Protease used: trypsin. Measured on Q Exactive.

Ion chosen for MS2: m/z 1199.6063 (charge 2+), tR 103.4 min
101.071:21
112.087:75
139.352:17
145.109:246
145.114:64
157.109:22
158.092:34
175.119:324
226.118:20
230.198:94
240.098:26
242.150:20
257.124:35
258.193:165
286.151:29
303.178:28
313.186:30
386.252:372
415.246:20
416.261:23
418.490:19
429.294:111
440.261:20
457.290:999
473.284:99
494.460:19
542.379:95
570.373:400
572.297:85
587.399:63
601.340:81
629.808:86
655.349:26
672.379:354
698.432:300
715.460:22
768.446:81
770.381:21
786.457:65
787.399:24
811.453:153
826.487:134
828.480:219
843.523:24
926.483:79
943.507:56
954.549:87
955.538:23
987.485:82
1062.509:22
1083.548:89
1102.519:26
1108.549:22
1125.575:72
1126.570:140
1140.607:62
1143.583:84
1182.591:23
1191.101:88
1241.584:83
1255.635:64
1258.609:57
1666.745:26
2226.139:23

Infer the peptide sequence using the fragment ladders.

The neutral mass is 2397.198 Da for the 2+ precursor at m/z 1199.6063.

Reading from the C-terminal end, the y series starts at water plus a proton (19.018):
y1 175.119: +156.101 = R
y2 303.178: +128.059 = Q
y3 416.261: +113.083 = L/I
y4 473.284: +57.023 = G
y5 601.340: +128.056 = Q
y6 672.379: +71.039 = A
y7 828.480: +156.101 = R
y8 943.507: +115.027 = D
y10 1143.583: +200.076 = a gap that could be A + E
y11 1258.609: +115.026 = D
Taking the last y ion from MH+ leaves 1139.60 = a gap (residues unknown)

b ions: N-terminus first, starting mass one proton (1.007):
b1 258.193: +257.186 = L/I with the terminal +144.10
b2 386.252: +128.059 = Q
b3 457.290: +71.038 = A
b4 570.373: +113.083 = L/I
b5 698.432: +128.059 = Q
b6 826.487: +128.055 = Q
b7 954.549: +128.062 = Q
b9 1140.607: +186.058 = a gap that could be A + D, or E + G
b10 1255.635: +115.028 = D

These steps get as far as (itraq4)-LQALQQQ(186.058 Da)D(200.076 Da)DRAQGLQR, leaving the gaps open. L = Leu or Ile.

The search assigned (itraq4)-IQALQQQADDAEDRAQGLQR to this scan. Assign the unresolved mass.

186.058 = AD (calculated 186.064)
200.076 = AE (calculated 200.080)
Its calculated mass is 2397.212 Da, and the precursor gives 2397.198.

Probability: 90%
Ion assignments: 101.071 imm(Q), 112.087 imm(R-NH3), 145.109 cleaved tag, 157.109 y1-H2O, 158.092 y1-NH3, 175.119 y1, 230.198 a1, 242.150 internal LQ, 257.124 internal QQ, 258.193 b1, 286.151 y2-NH3, 303.178 y2, 313.186 internal QAL, 386.252 b2, 416.261 y3, 429.294 a3, 440.261 b3-NH3, 457.290 b3, 473.284 y4, 542.379 a4, 570.373 b4, 572.297 y10^2+, 601.340 y5, 629.808 y11^2+, 655.349 y6-NH3, 672.379 y6, 698.432 b5, 811.453 y7-NH3, 826.487 b6, 828.480 y7, 926.483 y8-NH3, 943.507 y8, 954.549 b7, 1062.509 y19-NH3^2+, 1125.575 y10-H2O, 1126.570 y10-NH3, 1140.607 b9, 1143.583 y10, 1191.101 precursor-NH3^2+, 1241.584 y11-NH3, 1255.635 b10, 1258.609 y11